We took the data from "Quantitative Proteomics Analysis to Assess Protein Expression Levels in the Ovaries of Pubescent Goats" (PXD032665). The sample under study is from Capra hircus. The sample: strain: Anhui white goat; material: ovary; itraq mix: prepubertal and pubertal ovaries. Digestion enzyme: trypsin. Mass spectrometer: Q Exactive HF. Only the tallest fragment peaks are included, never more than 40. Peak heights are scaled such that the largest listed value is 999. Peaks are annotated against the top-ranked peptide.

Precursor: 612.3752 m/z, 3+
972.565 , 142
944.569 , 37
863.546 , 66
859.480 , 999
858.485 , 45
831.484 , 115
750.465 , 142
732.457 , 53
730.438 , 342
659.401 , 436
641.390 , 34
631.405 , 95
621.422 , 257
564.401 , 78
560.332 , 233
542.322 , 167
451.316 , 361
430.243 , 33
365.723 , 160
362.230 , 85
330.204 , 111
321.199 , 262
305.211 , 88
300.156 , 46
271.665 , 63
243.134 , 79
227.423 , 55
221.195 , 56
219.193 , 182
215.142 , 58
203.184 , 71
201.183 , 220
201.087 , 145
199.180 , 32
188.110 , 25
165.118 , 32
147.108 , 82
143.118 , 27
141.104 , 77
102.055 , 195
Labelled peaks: 451.316 is y(1); 564.401 is y(2); 621.422 is y(3); 750.465 is y(4); 863.546 is y(5); 362.230 is b(1); 560.332 is b(3); 659.401 is b(4); 730.438 is b(5); 859.480 is b(6); 972.565 is b(7); 732.457 is y(4)-H2O; 542.322 is b(3)-H2O; 641.390 is b(4)-H2O; 631.405 is a(4); 831.484 is a(6); 944.569 is a(7); 201.087 is int. AE; 243.134 is int. EI; 300.156 is int. VAE; 102.055 is imm(E); 305.211 is whole tag
Call: [iTRAQ8plex]-GPTVAEILEGLK[iTRAQ8plex] (near certain)
Precursor mass error: +0.7 ppm; Share of listed intensity explained: 73%; Cleavages seen: 10 of 11; Source protein: Serpin domain-containing protein (LOC102174926, A0A452DZU0)